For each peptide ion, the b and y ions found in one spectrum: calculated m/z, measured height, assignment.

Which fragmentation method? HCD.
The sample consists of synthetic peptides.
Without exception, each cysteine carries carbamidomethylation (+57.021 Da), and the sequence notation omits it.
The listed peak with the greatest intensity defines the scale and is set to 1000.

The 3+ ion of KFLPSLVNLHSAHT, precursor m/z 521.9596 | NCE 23
120.066 91 y1, 257.124 23 y2, 276.171 91 b2, 276.630 68 y5++, 333.172 45 y6++
389.255 182 b3, 390.193 91 y7++, 393.250 23 b7++, 415.194 114 y4, 439.728 68 y8++
450.271 45 b8++, 506.813 23 b9++, 539.786 23 y10++, 552.253 205 y5, 573.340 45 b5
575.343 68 b10++, 588.312 1000 y11++, 644.854 409 y12++, 654.377 45 b12++, 665.337 45 y6
686.424 114 b6, 718.388 341 y13++, 722.907 68 b13++, 779.379 114 y7, 785.492 45 b7
878.448 23 y8, 899.535 68 b8, 1175.617 23 y11

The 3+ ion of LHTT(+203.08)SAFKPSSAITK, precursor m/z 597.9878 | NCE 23
147.113 70 y1, 248.160 100 y2, 251.150 750 b2, 352.198 280 b3, 416.250 30 y8++
703.398 490 y7, 720.883 30 y12++, 771.406 1000 y13++, 772.901 30 b13++, 839.936 30 y14++
978.562 30 y9

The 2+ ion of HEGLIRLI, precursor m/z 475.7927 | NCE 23
132.102 80 y1, 267.109 670 b2, 353.703 50 b6++, 401.287 40 y3, 410.245 70 b7++
437.214 60 b4, 514.371 50 y4, 550.298 40 b5, 684.477 1000 y6, 813.519 570 y7

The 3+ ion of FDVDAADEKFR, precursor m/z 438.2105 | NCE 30
175.119 180 y1, 225.645 10 y3++, 263.103 450 b2, 290.166 80 y4++, 322.187 240 y2
347.680 130 y5++, 362.171 10 b3, 383.198 320 y6++, 418.717 640 y7++, 450.282 220 y3
476.230 1000 y8++, 525.764 450 y9++, 548.235 10 b5, 579.325 370 y4, 583.278 360 y10++
694.352 600 y5, 765.389 590 y6, 836.426 470 y7, 951.453 710 y8

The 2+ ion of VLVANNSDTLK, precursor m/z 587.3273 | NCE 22
147.113 50 y1, 213.160 1000 b2, 260.197 20 y2, 312.228 300 b3, 361.245 30 y3
383.265 90 b4, 431.717 20 y8++, 476.271 20 y4, 481.251 570 y9++, 497.308 20 b5
537.793 160 y10++, 563.304 60 y5, 611.351 10 b6, 677.346 80 y6, 791.389 320 y7
813.410 10 b8, 862.427 760 y8, 961.495 950 y9, 1027.542 10 b10, 1074.579 40 y10

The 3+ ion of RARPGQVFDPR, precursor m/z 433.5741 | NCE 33
175.119 260 y1, 269.664 10 b5++, 272.172 920 y2, 333.693 20 b6++, 383.228 20 b7++
384.247 10 b3, 456.762 50 b8++, 514.275 1000 b9++, 538.321 10 b5

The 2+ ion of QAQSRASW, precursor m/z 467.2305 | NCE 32
200.103 190 b2, 205.097 420 y1, 292.129 210 y2, 321.670 20 b6++, 328.162 40 b3
363.166 30 y3, 365.186 550 b7++, 519.267 140 y4, 606.299 910 y5, 642.332 20 b6
729.364 100 b7, 734.358 1000 y6, 805.395 330 y7

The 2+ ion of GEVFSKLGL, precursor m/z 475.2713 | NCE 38
132.102 80 y1, 187.071 1000 b2, 189.123 90 y2, 286.140 100 b3, 302.207 80 y3
332.705 20 y6++, 430.302 250 y4, 517.334 430 y5, 664.403 240 y6, 763.471 30 y7

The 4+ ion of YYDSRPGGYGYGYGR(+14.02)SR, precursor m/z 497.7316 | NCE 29
327.134 20 b2, 355.191 10 y6++, 435.211 10 y12+++, 465.233 20 y8++, 487.244 10 y13+++
516.255 600 y14+++, 554.597 1000 y15+++, 603.786 10 y11++, 608.952 680 y16+++, 652.313 120 y12++

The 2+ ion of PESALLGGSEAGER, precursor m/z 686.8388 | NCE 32
175.119 70 y1, 227.103 370 b2, 314.135 250 b3, 361.183 20 y3, 385.172 280 b4
432.220 90 y4, 498.256 240 b5, 561.263 30 y5, 611.340 80 b6, 648.295 50 y6
668.361 10 b7, 705.316 160 y7, 762.338 1000 y8, 875.422 640 y9, 988.506 240 y10
1059.543 110 y11, 1146.575 330 y12, 1275.618 70 y13